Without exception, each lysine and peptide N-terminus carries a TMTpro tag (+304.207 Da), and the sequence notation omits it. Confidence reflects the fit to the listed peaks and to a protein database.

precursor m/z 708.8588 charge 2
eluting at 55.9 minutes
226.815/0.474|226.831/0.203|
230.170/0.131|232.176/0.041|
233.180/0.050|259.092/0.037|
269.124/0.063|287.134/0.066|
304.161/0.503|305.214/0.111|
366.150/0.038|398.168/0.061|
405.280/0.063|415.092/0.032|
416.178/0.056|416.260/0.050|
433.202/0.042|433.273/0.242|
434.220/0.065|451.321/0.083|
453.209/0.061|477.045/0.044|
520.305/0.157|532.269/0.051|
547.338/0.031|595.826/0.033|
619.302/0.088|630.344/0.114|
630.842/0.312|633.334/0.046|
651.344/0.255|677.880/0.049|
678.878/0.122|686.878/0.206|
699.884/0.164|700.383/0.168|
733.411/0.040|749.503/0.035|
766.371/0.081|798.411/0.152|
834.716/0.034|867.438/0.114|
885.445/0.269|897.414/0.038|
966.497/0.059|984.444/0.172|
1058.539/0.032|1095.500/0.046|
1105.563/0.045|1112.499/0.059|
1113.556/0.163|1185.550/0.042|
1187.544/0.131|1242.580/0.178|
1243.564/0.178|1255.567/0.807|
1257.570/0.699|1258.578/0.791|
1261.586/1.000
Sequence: QSMFSVEER, 99%
Modifications: only the fixed ones | Elemental formula: C54[13C]7H98N14[15N]2O20S | Cleavages seen: 7 of 8 | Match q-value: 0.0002 | Protein: Phosphopantetheine adenylyltransferase (coaD, Q6MQ60) | Measured neutral mass: 1415.703 Da
Matched peaks: y2-NH3 (287.134), y2 (304.161), tag ion (305.214), int SMF (366.150), a1 (405.280), y3-NH3 (416.178), y3 (433.202), b1 (433.273), b2 (520.305), y4 (532.269), y5 (619.302), b3-H2O (633.334), b3 (651.344), y6 (766.371), b4 (798.411), b5-H2O (867.438), b5 (885.445), y7 (897.414), b6-H2O (966.497), y8 (984.444), b7 (1113.556)

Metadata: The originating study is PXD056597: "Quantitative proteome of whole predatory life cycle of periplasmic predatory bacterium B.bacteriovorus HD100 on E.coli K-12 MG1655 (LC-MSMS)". The material is from Bdellovibrio bacteriovorus HD100. The sample: strain: HD100 and K-12 MG1655; material: cell pellet; genotype: wild type; medium: Ca/HEPES buffer. Digest: trypsin. What were the spectra measured on? Orbitrap Fusion Lumos.